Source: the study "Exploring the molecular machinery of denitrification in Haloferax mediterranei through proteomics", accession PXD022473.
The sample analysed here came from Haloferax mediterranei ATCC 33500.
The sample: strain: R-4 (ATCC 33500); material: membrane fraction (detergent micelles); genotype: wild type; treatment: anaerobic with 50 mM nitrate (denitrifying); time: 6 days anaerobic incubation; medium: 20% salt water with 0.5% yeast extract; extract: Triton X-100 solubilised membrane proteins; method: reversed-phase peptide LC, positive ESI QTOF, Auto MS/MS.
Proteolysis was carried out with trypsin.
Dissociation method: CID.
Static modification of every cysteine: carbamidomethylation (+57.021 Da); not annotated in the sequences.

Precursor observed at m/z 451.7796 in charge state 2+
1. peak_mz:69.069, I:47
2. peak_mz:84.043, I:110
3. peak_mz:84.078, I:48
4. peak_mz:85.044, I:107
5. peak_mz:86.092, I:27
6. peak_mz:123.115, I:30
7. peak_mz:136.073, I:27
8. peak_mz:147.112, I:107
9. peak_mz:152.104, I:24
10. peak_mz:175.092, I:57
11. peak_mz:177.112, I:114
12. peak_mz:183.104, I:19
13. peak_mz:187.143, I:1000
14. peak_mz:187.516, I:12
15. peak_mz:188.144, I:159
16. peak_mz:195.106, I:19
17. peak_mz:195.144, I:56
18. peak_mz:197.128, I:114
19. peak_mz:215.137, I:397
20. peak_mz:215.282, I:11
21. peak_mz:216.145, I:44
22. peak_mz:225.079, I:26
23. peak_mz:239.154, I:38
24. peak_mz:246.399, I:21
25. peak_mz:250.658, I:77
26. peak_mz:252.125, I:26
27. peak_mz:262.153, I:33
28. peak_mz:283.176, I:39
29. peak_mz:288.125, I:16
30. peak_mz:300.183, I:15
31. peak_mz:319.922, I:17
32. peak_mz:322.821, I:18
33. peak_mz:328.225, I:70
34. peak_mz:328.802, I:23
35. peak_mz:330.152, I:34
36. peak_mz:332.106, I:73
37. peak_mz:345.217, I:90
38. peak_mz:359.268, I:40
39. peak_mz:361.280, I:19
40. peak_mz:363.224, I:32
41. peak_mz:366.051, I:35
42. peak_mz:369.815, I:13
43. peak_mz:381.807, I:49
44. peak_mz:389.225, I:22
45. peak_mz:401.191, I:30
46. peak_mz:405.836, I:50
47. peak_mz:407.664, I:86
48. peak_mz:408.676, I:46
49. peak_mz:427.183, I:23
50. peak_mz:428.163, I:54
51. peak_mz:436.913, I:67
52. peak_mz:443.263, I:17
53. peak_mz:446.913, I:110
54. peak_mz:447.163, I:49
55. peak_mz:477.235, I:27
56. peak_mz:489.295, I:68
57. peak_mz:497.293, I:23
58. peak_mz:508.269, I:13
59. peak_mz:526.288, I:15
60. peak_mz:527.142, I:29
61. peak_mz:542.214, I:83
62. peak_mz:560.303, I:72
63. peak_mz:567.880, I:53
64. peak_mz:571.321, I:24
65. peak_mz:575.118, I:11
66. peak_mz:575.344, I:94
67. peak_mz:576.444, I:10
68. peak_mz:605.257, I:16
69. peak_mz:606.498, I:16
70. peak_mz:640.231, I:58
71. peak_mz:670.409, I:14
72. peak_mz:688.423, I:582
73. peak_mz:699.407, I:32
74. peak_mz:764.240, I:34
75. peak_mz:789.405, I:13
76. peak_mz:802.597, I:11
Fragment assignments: 84.043 imm. E-18 | 147.112 y1 | 187.143 a2 | 197.128 b2-18 | 215.137 b2 | 328.225 b3 | 359.268 y3 | 443.263 p-17^2+ | 526.288 b5-18 | 575.344 y5 | 670.409 y6-18 | 688.423 y6
Rank 1: TILSELVK [moderate]
Measured neutral mass: 901.545 Da